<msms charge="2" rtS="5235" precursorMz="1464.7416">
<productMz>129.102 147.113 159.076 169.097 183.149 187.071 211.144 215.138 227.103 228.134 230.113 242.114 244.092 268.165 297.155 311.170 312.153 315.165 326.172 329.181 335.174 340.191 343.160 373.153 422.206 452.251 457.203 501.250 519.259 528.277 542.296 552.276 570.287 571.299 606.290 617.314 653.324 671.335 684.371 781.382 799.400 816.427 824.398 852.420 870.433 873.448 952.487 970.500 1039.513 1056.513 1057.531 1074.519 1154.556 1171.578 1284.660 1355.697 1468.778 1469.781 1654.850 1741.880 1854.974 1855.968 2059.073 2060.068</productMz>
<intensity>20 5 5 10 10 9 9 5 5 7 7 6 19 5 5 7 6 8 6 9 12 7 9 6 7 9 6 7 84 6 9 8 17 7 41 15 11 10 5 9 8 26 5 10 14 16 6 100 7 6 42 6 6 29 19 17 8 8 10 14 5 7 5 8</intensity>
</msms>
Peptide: DAGVGGLTQAGFLSGELALNSPGPLSPSGMK, 99%
Explained intensity: 88%
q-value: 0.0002
Order not fixed by the main ion series: D1-A2, G11-F12, G15-E16, P24-L25, G29-M30
Annotation:
ion	m/z
y1 +K	147.113
y3 +GM	335.174
y4 +S	422.206
y5 +P	519.259
y6 +S	606.290
y8 +PL	816.427
y9 +G	873.448
y10 +P	970.500
y11 +S	1057.531
y12 +N	1171.578
y13 +L	1284.660
y14 +A	1355.697
y15 +L	1468.778
y17 +GE	1654.850
y18 +S	1741.880
y19 +L	1854.974
b2 +DA	187.071
b3 +G	244.092
b4 +V	343.160
b6 +GG	457.203
b7 +L	570.287
b8 +T	671.335
b9 +Q	799.400
b10 +A	870.433
b12 +GF	1074.519
y1-H2O	129.102
y5-H2O	501.250
y10-H2O	952.487
y11-H2O	1039.513
y12-NH3	1154.556
b7-H2O	552.276
b8-H2O	653.324
b9-H2O	781.382
b10-H2O	852.420
b12-H2O	1056.513
a2	159.076
a4	315.165
a7	542.296
int PL-CO	183.149
int PL	211.144
int LT	215.138
int LN	228.134
int TQ	230.113
int SPG	242.114
int GPL	268.165
int GGLT	329.181
int PSGM	373.153
int PGPLS	452.251
y15+i	1469.781
y19+i	1855.968

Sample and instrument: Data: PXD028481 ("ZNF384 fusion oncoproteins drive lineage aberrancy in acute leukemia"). Taxon: Homo sapiens. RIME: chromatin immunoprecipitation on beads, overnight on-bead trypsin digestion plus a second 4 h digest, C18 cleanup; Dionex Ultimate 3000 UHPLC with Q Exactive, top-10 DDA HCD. Digested with trypsin. Fragmentation by HCD; spectra measured on Q Exactive.